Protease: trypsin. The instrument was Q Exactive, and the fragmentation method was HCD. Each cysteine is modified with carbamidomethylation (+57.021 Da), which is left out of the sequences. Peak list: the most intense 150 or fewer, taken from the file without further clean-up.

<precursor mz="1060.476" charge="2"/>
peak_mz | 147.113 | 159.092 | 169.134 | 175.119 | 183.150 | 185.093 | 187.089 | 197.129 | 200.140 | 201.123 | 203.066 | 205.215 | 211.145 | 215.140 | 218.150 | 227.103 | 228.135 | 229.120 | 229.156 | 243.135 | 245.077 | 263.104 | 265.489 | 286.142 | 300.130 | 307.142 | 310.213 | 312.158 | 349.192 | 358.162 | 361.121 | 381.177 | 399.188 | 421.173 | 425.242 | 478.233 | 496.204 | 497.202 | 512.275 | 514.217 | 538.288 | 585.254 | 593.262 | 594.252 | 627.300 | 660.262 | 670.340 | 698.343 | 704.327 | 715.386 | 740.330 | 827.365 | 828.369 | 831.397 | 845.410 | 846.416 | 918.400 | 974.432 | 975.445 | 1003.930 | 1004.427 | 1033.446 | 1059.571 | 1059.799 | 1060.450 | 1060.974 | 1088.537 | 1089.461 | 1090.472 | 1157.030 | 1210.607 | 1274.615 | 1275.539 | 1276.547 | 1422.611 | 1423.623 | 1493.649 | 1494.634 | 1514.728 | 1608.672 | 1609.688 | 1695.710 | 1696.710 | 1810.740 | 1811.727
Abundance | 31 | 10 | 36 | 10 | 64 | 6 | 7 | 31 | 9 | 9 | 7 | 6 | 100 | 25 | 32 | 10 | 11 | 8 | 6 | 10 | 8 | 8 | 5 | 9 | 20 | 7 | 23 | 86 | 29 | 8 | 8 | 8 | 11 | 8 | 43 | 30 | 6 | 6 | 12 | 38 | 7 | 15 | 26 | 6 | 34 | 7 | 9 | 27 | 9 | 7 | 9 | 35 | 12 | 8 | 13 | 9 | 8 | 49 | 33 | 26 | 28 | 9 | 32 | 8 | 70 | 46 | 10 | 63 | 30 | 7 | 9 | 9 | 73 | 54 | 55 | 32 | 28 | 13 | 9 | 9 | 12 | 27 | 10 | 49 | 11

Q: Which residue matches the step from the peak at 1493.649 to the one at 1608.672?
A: They sit 115.023 apart, and that matches aspartate (D) (residue mass 115.027).

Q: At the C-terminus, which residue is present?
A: Lysine (K)

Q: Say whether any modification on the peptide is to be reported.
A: No modification to report.

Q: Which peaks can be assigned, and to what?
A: 147.113 -> y1, 159.092 -> imm W, 169.134 -> int(PV-CO), 183.150 -> a2, 197.129 -> int(PV), 200.140 -> y2-H2O, 201.123 -> y2-NH3, 203.066 -> int(DS), 211.145 -> b2, 218.150 -> y2, 245.077 -> int(DE), 263.104 -> int(DF), 310.213 -> b3, 312.158 -> int(PVD), 349.192 -> y3, 399.188 -> int(PVDS), 421.173 -> int(SDAF), 425.242 -> b4, 478.233 -> y4, 497.202 -> int(DFSF), 512.275 -> b5, 514.217 -> int(PVDSD), 585.254 -> int(PVDSDA), 593.262 -> y5, 627.300 -> b6, 670.340 -> a7, 698.343 -> b7, 740.330 -> y6, 827.365 -> y7, 828.369 -> y7 isotope, 845.410 -> b8, 846.416 -> b8 isotope, 974.432 -> y8, 1003.930 -> y17++, 1004.427 -> y17++ isotope, 1089.461 -> y9, 1090.472 -> y9 isotope, 1275.539 -> y10, 1276.547 -> y10 isotope, 1422.611 -> y11, 1423.623 -> y11 isotope, 1493.649 -> y12, 1608.672 -> y13, 1609.688 -> y13 isotope, 1695.710 -> y14, 1696.710 -> y14 isotope, 1810.740 -> y15

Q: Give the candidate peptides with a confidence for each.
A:
  LPVDSDAFWDFSFDEMAK (0.99)

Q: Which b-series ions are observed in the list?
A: b2, b3, b4, b5, b6, b7 and b8.

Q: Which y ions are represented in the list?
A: y1, y2, y3, y4, y5, y6, y7, y8, y9, y10, y11, y12, y13, y14, y15 and y17.